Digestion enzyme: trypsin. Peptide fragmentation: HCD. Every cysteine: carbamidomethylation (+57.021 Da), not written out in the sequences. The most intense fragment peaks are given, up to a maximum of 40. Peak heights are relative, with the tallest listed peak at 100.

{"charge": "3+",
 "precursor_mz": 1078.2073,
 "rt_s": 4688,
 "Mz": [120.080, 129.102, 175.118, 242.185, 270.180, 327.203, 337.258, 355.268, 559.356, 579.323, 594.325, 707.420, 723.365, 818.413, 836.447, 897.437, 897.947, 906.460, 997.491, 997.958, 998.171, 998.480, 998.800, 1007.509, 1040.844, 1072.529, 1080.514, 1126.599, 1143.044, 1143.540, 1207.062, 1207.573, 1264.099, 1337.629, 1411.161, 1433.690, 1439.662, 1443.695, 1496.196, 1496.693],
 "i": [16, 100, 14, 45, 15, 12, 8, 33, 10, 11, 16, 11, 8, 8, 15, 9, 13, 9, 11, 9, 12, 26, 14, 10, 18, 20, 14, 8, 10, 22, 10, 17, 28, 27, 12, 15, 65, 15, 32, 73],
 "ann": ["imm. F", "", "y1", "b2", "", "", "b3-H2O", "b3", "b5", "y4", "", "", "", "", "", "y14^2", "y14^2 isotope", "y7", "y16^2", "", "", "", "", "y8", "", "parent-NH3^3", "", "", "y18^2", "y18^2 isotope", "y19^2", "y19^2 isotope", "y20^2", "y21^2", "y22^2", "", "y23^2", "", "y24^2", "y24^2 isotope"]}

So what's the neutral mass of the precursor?
It is 3231.600 Da, since (m/z − 1.00728) × 3 gives that value.

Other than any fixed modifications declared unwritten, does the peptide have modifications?
Modifications to report: none.

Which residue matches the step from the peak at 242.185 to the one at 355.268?
Measured gap 113.083 versus residue mass 113.084: a match to leucine or isoleucine (L/I).

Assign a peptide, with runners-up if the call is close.
LKIGFFNQQYAEQLRMEETPTEYLQR - firm, 99%

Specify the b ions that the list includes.
b2, b3 and b5.